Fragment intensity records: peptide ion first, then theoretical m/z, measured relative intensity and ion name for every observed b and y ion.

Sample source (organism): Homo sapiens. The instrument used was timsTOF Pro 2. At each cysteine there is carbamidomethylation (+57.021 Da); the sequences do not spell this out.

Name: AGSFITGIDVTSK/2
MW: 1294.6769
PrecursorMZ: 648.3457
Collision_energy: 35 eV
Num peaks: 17
234.145 26 y2
335.193 8 y3
363.166 21 b4
434.261 31 y4
476.250 13 b5
549.288 21 y5
577.298 21 b6
634.320 18 b7
662.372 25 y6
719.393 99 y7
747.404 4 b8
820.441 100 y8
862.430 39 b9
933.525 28 y9
1080.594 25 y10
1167.626 21 y11
1224.647 12 y12

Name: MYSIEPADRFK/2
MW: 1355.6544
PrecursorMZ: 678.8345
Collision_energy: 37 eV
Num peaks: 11
295.111 48 b2
382.143 100 b3
450.282 12 y3
565.309 46 y4
624.270 53 b5
636.346 48 y5
733.399 49 y6
862.442 40 y7
975.526 87 y8
1062.558 44 y9
1225.621 54 y10

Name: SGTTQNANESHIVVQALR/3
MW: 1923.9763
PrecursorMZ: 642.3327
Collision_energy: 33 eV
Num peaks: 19
359.240 53 y3
487.299 44 y4
511.809 53 y9²⁺
586.367 69 y5
589.258 54 b6
633.352 100 y11²⁺
660.295 62 b7
668.870 75 y12²⁺
685.436 50 y6
719.850 38 b14²⁺
725.892 96 y13²⁺
789.921 75 y14²⁺
798.520 25 y7
819.398 20 b16²⁺
840.445 49 y15²⁺
935.578 66 y8
990.412 35 b10
1022.611 61 y9
1151.653 28 y10

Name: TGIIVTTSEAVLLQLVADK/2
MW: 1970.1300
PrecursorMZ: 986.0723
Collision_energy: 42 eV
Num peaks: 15
333.177 42 y3
385.245 100 b4
484.313 53 b5
545.329 35 y5
585.361 36 b6
673.388 46 y6
686.408 45 b7
786.472 29 y7
899.556 69 y8
1069.662 16 y10
1185.672 24 b12
1198.704 36 y11
1285.736 77 y12
1386.784 55 y13
1426.815 37 b14

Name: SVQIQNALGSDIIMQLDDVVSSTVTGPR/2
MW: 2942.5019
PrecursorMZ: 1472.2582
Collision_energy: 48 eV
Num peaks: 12
430.241 65 y4
529.309 30 y5
670.352 37 b6
804.421 92 y8
854.473 31 b8
903.489 100 y9
998.527 29 b10
1117.585 70 y11
1226.638 63 b12
1339.722 94 b13
1470.762 48 b14
1473.754 90 y14

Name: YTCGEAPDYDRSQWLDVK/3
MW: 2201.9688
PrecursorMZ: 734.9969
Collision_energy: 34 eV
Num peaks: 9
425.149 42 b3
573.799 100 y9²⁺
682.250 41 b6
761.370 65 y12²⁺
796.889 49 y13²⁺
861.410 61 y14²⁺
889.921 73 y15²⁺
969.936 81 y16²⁺
1020.460 68 y17²⁺

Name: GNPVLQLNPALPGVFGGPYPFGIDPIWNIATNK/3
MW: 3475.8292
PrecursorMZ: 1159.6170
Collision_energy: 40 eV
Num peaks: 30
261.156 58 y2
362.203 56 y3
368.193 61 b4
433.241 50 y4
546.325 24 y5
609.336 9 b6
660.367 20 y6
722.420 67 b7
793.422 26 y14²⁺
836.462 66 b8
923.480 54 y16²⁺
933.515 91 b9
959.531 71 y8
980.502 58 y18²⁺
1004.552 11 b10
1054.036 81 y19²⁺
1056.584 52 y9
1117.636 54 b11
1171.611 52 y10
1180.607 100 y22²⁺
1237.149 19 y23²⁺
1272.668 72 y24²⁺
1284.695 17 y11
1321.194 53 y25²⁺
1341.716 10 y12
1378.216 45 y26²⁺
1434.758 41 y27²⁺
1574.869 25 b16
1604.863 30 y30²⁺
1631.890 13 b17

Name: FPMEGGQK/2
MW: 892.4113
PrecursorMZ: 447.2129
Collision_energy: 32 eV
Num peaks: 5
332.193 81 y3
389.214 72 y4
518.257 26 y5
649.297 60 y6
746.350 100 y7

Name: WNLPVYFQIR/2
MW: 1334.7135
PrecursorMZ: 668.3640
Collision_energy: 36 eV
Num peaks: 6
301.130 8 b2
563.330 71 y4
726.393 39 y5
825.462 8 y6
922.515 100 y7
1149.641 24 y9